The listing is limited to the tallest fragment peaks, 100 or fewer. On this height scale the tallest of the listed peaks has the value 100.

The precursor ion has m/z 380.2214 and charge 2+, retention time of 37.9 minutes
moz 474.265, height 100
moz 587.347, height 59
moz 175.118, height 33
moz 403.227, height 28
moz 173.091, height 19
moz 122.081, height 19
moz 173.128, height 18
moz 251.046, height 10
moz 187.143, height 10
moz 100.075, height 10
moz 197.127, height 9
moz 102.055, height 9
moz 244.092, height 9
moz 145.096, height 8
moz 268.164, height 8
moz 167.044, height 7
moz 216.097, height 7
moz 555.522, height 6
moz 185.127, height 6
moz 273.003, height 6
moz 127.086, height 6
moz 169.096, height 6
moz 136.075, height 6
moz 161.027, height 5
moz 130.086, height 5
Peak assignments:
- y(1)+, 175.118
- y(3)+, 403.227
- y(4)+, 474.265
- y(5)+, 587.347
- b(2)+, 173.091
- b(3)-H2O+, 268.164
- a(2)+, 145.096
- IA internal, 185.127
Proposed sequence: ATIALDR
Posterior probability: 98%
Runners-up: none found
Modifications: none
Formula: C32H58N10O11
Precursor error: -0.5 ppm
Backbone bonds with an ion: 4 of 6
Species: Vibrio cholerae

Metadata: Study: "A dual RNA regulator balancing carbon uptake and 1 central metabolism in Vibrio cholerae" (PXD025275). Sample species: Vibrio cholerae O1 biovar El Tor str. N16961. Sample conditions: material: cell lysate immunoprecipitate; genotype: wild type with SPA-tagged vcdP over-expression plasmid; treatment: anti-FLAG pull-down; medium: LB; time: mid-log phase. Digested with trypsin. For these measurements the instrument was Q Exactive Plus and fragmentation was done by HCD.